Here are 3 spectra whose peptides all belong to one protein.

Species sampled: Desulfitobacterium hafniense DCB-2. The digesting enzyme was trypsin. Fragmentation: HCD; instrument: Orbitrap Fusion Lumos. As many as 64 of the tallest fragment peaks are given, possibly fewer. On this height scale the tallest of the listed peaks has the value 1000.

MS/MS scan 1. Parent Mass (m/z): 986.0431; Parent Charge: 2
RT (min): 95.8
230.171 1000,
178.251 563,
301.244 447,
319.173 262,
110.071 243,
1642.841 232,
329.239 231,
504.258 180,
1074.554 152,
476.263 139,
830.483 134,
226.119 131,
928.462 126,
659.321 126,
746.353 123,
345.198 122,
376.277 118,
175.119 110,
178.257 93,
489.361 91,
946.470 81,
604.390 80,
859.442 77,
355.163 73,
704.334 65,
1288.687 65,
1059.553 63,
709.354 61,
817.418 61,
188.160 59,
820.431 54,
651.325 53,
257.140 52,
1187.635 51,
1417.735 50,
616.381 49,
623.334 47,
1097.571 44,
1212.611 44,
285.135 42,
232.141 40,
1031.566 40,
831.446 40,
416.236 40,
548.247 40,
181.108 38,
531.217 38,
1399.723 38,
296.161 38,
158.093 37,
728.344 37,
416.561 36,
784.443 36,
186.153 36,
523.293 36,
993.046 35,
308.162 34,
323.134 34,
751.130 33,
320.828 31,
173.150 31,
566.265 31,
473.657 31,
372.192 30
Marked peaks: 158.093 [y_1-NH3+], 175.119 [y_1+], 230.171 [whole tag], 232.141 [y_2+], 301.244 [a_1+], 319.173 [y_3+], 329.239 [b_1+], 355.163 [int. PQE], 531.217 [y_5-NH3+], 548.247 [y_5+], 704.334 [y_7+], 784.443 [b_5+], 817.418 [y_8+], 1074.554 [y_11+], 1187.635 [y_12+], 1288.687 [y_13+], 1399.723 [y_14-H2O+], 1417.735 [y_14+], 1642.841 [y_16+]
Proposed peptides:
* (tmt)-VPQETLGTVLGVNDSGR (very high)

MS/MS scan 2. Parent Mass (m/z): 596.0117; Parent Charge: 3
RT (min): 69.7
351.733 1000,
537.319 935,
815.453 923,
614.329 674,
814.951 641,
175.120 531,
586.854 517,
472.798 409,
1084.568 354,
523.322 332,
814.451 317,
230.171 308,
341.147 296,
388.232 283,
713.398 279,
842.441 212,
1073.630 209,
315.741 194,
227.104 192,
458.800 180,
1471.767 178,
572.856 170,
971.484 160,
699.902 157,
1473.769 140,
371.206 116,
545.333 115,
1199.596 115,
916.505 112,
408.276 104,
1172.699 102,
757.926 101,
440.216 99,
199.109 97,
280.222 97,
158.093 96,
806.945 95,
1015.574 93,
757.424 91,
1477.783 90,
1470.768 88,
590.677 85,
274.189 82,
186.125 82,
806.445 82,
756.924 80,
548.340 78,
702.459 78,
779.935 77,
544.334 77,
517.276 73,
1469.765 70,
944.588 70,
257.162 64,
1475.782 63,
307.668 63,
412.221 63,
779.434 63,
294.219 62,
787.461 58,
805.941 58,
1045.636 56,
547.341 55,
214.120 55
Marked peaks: 158.093 [y_1-NH3+], 175.120 [y_1+], 186.125 [int. NV-CO], 199.109 [int. PE-CO], 214.120 [int. NV], 227.104 [int. PE], 230.171 [whole tag], 257.162 [y_2-NH3+], 274.189 [y_2+], 294.219 [b_1++], 307.668 [y_5++], 341.147 [int. PEN], 351.733 [b_2++], 371.206 [y_3-NH3+], 388.232 [y_3+], 408.276 [b_3++], 440.216 [int. VPEN], 472.798 [b_4++], 517.276 [y_4+], 537.319 [b_5++], 586.854 [b_6++], 614.329 [y_5+], 699.902 [b_8++], 702.459 [b_2+], 713.398 [y_6+], 756.924 [b_9++], 757.424 [b_9++ 13C], 757.926 [b_9++ 13C2], 842.441 [y_7+], 944.588 [b_4+], 971.484 [y_8+], 1045.636 [a_5+], 1073.630 [b_5+], 1084.568 [y_9+], 1172.699 [b_6+], 1199.596 [y_10+]
Proposed peptides:
* (tmt)-K(tmt)DLEEVPENVR (very high)

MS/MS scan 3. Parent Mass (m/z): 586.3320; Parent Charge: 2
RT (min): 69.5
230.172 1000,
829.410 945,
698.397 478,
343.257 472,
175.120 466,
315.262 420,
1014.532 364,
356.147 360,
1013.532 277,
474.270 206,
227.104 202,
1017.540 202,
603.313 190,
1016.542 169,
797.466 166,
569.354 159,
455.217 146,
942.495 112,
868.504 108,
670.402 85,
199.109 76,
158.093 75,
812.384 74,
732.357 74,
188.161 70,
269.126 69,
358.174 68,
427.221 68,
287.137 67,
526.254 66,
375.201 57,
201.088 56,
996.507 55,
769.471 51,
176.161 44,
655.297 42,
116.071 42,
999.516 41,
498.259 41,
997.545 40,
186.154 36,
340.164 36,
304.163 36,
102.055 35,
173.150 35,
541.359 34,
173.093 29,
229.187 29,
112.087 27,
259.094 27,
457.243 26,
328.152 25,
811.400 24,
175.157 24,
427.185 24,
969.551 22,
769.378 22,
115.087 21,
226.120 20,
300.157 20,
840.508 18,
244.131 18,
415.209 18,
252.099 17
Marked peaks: 102.055 [Imm-E], 112.087 [Imm-R-NH3], 158.093 [y_1-NH3+], 173.093 [int. AE-CO], 175.120 [y_1+], 199.109 [int. PE-CO], 201.088 [int. AE], 227.104 [int. PE], 230.172 [whole tag], 259.094 [int. EE], 287.137 [y_2-NH3+], 300.157 [int. EVA], 304.163 [y_2+], 315.262 [a_1+], 343.257 [b_1+], 356.147 [int. PEE], 358.174 [y_3-NH3+], 375.201 [y_3+], 415.209 [y_7++], 455.217 [int. PEEV], 457.243 [y_4-NH3+], 474.270 [y_4+], 526.254 [int. PEEVA], 541.359 [a_3+], 569.354 [b_3+], 603.313 [y_5+], 655.297 [int. PEEVAE], 670.402 [a_4+], 698.397 [b_4+], 732.357 [y_6+], 769.471 [a_5+], 797.466 [b_5+], 811.400 [y_7-H2O+], 812.384 [y_7-NH3+], 829.410 [y_7+], 840.508 [a_6+], 868.504 [b_6+], 969.551 [a_7+], 997.545 [b_7+]
Proposed peptides:
* (tmt)-LPEEVAER (very high)

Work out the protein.
Lon protease (lon, B8FVH1).

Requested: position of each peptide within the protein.
VPQETLGTVLGVNDSGR (145-161), LPEEVAER (260-267), KDLEEVPENVR (739-749).

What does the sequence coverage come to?
They cover 36 of 804 residues (4%).